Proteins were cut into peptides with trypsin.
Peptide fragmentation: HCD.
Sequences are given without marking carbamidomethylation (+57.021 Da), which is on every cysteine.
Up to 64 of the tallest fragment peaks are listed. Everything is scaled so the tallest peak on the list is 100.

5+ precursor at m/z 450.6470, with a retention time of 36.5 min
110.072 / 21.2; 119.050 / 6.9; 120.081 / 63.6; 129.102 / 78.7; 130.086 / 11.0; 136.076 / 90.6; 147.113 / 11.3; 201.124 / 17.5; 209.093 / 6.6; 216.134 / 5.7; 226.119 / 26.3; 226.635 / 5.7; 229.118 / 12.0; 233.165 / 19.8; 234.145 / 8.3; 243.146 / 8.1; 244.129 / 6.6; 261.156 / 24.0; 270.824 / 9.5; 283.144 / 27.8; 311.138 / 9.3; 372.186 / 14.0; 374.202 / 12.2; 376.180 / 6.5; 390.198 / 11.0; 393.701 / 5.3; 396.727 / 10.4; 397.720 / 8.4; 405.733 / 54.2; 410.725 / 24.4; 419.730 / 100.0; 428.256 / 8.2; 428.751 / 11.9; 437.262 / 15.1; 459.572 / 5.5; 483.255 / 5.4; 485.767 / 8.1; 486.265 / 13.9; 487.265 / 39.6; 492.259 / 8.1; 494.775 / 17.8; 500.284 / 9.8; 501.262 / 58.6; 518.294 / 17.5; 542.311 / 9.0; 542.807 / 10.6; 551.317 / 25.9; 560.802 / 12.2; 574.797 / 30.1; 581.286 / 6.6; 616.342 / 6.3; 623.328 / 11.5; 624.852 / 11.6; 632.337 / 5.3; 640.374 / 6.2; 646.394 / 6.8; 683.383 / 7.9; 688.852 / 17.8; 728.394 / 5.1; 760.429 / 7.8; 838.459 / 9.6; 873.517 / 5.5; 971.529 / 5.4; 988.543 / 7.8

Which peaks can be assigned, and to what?
419.73 → b7++
136.08 → imm(Y)
129.10 → y1-H2O
120.08 → imm(F)
501.26 → b8++
487.27 → b4
574.80 → b9++
283.14 → int YF-CO
551.32 → y9++
410.73 → b7-H2O++
261.16 → y2
110.07 → imm(H)
688.85 → b11++
494.78 → y8++
518.29 → y4
201.12 → int ID-CO
437.26 → y7++
372.19 → y3-H2O
486.27 → y8-NH3++
229.12 → int ID
428.75 → y7-NH3++
624.85 → y10++
147.11 → y1
130.09 → y1-NH3
390.20 → y3
542.81 → y9-NH3++
500.28 → y4-H2O
838.46 → b7
311.14 → int YF
542.31 → y9-H2O++
428.26 → y7-H2O++
492.26 → b8-H2O++
485.77 → y8-H2O++
243.15 → y2-H2O
683.38 → b6-H2O
760.43 → y6
988.54 → y8
646.39 → y5
244.13 → y2-NH3
616.34 → y10-NH3++
216.13 → b2
459.57 → b11+++
873.52 → y7

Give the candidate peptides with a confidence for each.
#1 SKDRITHYFIDLNKKENK (99%)

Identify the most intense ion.
m/z 419.730: b7++, the first 7 residues (SKDRITH), charge 2+.

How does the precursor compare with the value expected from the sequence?
Taking 450.6466 as the calculated m/z, the error equals +1.0 ppm.

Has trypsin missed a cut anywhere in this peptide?
4 missed, following K2, R4, K14 and K15.

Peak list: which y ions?
y1, y2, y3, y4, y5, y6, y7, y8, y9 and y10.